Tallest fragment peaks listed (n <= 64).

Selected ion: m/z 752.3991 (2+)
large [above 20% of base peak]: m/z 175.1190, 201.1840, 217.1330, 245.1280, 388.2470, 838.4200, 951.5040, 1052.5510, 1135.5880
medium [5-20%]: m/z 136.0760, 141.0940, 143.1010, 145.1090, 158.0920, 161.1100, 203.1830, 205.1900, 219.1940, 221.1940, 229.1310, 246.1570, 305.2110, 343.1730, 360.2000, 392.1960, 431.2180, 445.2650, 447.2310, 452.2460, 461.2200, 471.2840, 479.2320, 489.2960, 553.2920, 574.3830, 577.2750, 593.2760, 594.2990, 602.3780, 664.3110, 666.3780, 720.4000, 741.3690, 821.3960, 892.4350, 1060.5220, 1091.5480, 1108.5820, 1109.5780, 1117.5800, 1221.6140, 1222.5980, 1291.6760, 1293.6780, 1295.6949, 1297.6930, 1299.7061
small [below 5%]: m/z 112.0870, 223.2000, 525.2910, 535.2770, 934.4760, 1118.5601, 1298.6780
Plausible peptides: {"(itraq8)-M(ox)TLPFFSNAR": "99%"}
Modifications: an iTRAQ 8-plex tag on the N-terminus and oxidation on M1
Bond coverage: 9 of 9
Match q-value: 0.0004
From protein: AAA+ ATPase domain-containing protein (PHATRDRAFT_42728, B7FPB9)
Precursor neutral mass: 1502.784 Da
Peak annotations: [(112.0870, "imm. R-NH3"), (158.0920, "y1-NH3"), (175.1190, "y1"), (217.1330, "int PF-CO"), (229.1310, "y2-NH3"), (245.1280, "int PF"), (246.1570, "y2"), (305.2110, "tag ion"), (343.1730, "y3-NH3"), (360.2000, "y3"), (392.1960, "int PFF"), (447.2310, "y4"), (452.2460, "b1"), (479.2320, "int PFFS"), (489.2960, "b2-CH4SO"), (553.2920, "b2"), (577.2750, "y5-NH3"), (594.2990, "y5"), (602.3780, "b3-CH4SO"), (664.3110, "int PFFSNA"), (666.3780, "b3"), (720.4000, "prec-CH4SO++"), (741.3690, "y6"), (821.3960, "y7-NH3"), (838.4200, "y7"), (934.4760, "y8-NH3"), (951.5040, "y8"), (1052.5510, "y9")]

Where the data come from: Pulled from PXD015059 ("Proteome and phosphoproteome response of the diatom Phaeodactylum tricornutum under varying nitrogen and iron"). The sample was obtained from Phaeodactylum tricornutum. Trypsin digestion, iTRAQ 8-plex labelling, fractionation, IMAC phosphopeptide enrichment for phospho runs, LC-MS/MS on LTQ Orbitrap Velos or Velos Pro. The sample was digested using trypsin. What were the spectra measured on? LTQ Orbitrap Velos.